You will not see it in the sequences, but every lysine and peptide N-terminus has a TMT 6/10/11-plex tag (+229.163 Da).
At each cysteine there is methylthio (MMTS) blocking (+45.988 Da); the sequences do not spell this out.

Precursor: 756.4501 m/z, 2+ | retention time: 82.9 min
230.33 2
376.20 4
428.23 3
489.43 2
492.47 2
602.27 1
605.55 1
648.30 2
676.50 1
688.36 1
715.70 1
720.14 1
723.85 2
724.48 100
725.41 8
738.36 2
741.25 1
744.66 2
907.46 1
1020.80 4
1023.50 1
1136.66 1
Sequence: M[+15.9949]DLFSALIK [fairly confident, 90%]
Calculated mass: 1510.8835 Da | Error: +1.4 ppm | Share of listed intensity explained: 79% | Cleavages seen: 3 of 8 | Order not fixed by the main ion series: M1-D2, L3-L7
Assignments: 376.20 y1 | 489.43 y2 | 492.47 b2 | 724.48 a4 | 1020.80 y7 | 1136.66 b8

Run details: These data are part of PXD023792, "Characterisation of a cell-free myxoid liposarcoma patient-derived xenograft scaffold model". Taxonomy: Homo sapiens. Conditions of this sample: material: decellularised tumour scaffold; clinical group: myxoid liposarcoma. Digested with trypsin. Measured on Orbitrap Fusion (CID). MS2 resolution: low (0.5 m/z tolerance).